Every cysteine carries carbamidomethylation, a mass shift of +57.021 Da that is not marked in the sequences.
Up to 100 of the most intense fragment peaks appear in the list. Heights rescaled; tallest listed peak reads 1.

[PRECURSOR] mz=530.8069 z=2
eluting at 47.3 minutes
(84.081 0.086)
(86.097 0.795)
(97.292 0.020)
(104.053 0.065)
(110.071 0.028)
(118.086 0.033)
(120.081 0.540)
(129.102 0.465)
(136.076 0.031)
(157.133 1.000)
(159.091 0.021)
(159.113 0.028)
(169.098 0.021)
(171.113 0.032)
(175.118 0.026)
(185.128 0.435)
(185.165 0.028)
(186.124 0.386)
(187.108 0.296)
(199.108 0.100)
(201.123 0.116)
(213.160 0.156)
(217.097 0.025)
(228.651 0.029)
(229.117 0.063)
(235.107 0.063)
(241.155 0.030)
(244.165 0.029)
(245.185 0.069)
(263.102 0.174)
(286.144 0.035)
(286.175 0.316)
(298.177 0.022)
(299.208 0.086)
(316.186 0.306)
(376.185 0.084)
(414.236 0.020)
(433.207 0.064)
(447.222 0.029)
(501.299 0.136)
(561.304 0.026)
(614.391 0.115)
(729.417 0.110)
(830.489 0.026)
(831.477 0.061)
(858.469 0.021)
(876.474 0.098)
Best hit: AIFDLGKPTV, near certain
PTMs: none
Chemical formula: C50H81N11O14
Calculated mass: 1059.5964 Da
Precursor mass error: +2.6 ppm
Protein: beta-glucosidase (CCNA_03149, A0A0H3CBJ4)
Measured neutral mass: 1059.599 Da
Specificity: one end was not made by the enzyme
Explained peaks: imm. K-NH3 (84.081), imm. L/I (86.097), y1 (118.086), imm. F (120.081), a2 (157.133), internal LG (171.113), b2 (185.128), internal GK (186.124), internal PT (199.108), y2-H2O (201.123), internal DL (229.117), internal FD-CO (235.107), internal FD (263.102), y3-H2O (298.177), internal LGK (299.208), y3 (316.186), internal IFD (376.185), internal DLGK (414.236), internal FDLG (433.207), b4 (447.222), y5 (501.299), y6 (614.391), y7 (729.417), y8-H2O (858.469), y8 (876.474)

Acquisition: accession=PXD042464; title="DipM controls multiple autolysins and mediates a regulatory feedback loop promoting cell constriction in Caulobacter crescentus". Sample organism: Caulobacter vibrioides. Sample details: strain: NA1000 derivative; material: cells; extract: anti-FLAG co-immunoprecipitation after formaldehyde crosslinking. The enzyme used for digestion was trypsin. MS/MS on Q Exactive Plus, fragmentation by HCD.